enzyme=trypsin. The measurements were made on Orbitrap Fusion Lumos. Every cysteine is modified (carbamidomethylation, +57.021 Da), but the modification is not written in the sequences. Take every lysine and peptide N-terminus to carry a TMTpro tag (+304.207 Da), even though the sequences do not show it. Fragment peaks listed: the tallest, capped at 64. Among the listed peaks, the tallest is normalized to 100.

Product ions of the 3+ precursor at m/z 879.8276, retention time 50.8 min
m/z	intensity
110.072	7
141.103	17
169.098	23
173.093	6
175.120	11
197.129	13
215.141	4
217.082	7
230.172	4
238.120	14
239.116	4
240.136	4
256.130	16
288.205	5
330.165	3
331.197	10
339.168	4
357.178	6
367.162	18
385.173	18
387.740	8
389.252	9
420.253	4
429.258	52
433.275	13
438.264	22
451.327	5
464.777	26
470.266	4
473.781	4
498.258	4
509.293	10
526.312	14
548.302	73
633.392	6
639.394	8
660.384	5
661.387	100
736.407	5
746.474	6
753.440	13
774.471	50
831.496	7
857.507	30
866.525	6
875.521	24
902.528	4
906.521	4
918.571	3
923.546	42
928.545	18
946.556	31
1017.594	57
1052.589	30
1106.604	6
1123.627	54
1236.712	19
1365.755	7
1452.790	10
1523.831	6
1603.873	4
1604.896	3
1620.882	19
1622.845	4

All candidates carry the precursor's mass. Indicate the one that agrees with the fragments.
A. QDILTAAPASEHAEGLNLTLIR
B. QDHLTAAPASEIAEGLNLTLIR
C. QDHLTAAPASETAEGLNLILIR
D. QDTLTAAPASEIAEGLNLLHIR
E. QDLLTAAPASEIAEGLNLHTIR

The answer is E. Count the b and y ions that match: 14 for A, 4 for B, 4 for C, 4 for D and 22 for E.

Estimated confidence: confident, 99%
Ion assignments: 661.387 (b3), 548.302 (b2), 1017.594 (b7), 1123.627 (y10), 774.471 (b4), 923.546 (y8), 946.556 (b6), 1052.589 (y9), 857.507 (b5-H2O), 875.521 (b5), 169.098 (int(AP)), 1236.712 (y11), 1620.882 (y15), 385.173 (int(PASE)), 928.545 (b6-H2O), 141.103 (int(AP-CO)), 256.130 (int(PAS)), 526.312 (y4), 238.120 (int(PAS-H2O)), 753.440 (y6), 433.275 (b1), 197.129 (int(LT-H2O)), 175.120 (y1), 1452.790 (y13), 389.252 (y3), 639.394 (y5), 217.082 (int(SE)), 110.072 (imm. H), 1365.755 (y12), 633.392 (a3), 173.093 (int(TA)), 866.525 (y7), 1523.831 (y14), 1106.604 (y10-NH3), 746.474 (a4), 288.205 (y2), 736.407 (y6-NH3), 240.136 (int(AAP)), 498.258 (int(PASEI)), 906.521 (y8-NH3), 215.141 (int(LT)), 239.116 (int(HT)), 330.165 (int(SEI))